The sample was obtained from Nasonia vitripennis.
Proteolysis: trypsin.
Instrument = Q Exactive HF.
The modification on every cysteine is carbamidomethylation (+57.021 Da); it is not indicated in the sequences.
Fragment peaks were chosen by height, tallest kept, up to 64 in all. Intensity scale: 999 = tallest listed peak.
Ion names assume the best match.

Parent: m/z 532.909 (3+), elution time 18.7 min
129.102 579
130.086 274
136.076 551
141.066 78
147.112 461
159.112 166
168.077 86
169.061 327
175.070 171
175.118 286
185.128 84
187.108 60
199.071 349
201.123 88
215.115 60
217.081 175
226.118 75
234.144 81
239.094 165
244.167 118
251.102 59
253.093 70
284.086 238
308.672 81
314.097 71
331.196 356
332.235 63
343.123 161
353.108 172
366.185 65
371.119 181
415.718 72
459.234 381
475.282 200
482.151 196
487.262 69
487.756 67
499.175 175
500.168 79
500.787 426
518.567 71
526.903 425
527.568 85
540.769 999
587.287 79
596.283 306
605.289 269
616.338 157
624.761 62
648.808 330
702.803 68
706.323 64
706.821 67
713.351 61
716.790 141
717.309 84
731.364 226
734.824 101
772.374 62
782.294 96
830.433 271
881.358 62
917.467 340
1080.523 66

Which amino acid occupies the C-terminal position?
That is lysine (K).

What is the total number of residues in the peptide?
It has 14 residues.

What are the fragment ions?
147.112: y1
234.144: y2
331.196: y3
616.338: y5
308.672: y5++
731.364: y6
366.185: y6++
830.433: y7
415.718: y7++
917.467: y8
459.234: y8++
1080.523: y9
540.769: y9++
605.289: y10++
648.808: y11++
706.323: y12++
734.824: y13++
129.102: y1-H2O
130.086: y1-NH3
713.351: y6-H2O
596.283: y10-H2O++
168.077: b2-H2O
169.061: b2-NH3
284.086: b3-NH3
371.119: b4-NH3
499.175: b5-H2O
500.168: b5-NH3
624.761: b11-H2O++
716.790: b13-H2O++
526.903: p-H2O+++
159.112: int(SV-CO)
187.108: int(SV)
199.071: int(SE-H2O)
217.081: int(SE)
251.102: int(YS)
136.076: Imm-Y
706.821: y12++ isotope

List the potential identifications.
- QGDSEYSVDREPSK	0.99

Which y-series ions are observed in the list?
y1, y2, y3, y5, y6, y7, y8, y9, y10, y11, y12 and y13.

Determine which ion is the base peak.
The peak at m/z 540.769 is y9++: the last 9 residues (YSVDREPSK), charge 2+.